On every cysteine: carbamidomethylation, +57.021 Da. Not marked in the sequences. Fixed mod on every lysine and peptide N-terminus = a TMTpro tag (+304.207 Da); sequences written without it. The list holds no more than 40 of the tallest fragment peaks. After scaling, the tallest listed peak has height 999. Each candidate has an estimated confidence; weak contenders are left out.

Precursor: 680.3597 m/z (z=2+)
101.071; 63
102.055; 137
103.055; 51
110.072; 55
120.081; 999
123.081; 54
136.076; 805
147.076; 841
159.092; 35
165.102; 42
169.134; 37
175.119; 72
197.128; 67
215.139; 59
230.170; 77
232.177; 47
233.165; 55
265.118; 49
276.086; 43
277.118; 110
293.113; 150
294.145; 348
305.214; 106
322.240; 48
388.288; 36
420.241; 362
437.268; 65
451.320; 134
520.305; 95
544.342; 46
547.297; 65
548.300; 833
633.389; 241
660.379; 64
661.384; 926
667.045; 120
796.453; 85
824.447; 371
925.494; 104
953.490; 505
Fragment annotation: {"immonium Q": 101.07, "immonium E": 102.06, "immonium F": 120.08, "immonium Y": 136.08, "y1": 147.08, "internal YE-CO": 265.12, "y2-NH3": 277.12, "internal YE": 293.11, "y2": 294.15, "tag ion": 305.21, "b1": 420.24, "a2": 520.31, "b2": 548.30, "a3": 633.39, "b3": 661.38, "a4": 796.45, "b4": 824.45, "a5": 925.49, "b5": 953.49}
Call: DQIYEIFQ (prob. 99%)
Molecular formula: C57[13C]7H95N11[15N]2O19
Error: +0.4 ppm
Matched intensity: 85%
Backbone bonds with an ion: 7 of 7
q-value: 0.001
Neutral mass: 1358.705 Da
Specificity: one end was not made by the enzyme
Residues whose order the peaks leave open: none

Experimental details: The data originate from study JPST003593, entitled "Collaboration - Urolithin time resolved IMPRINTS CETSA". The analysed material came from Homo sapiens. Cleavage enzyme: trypsin. Measured on Q Exactive (HCD).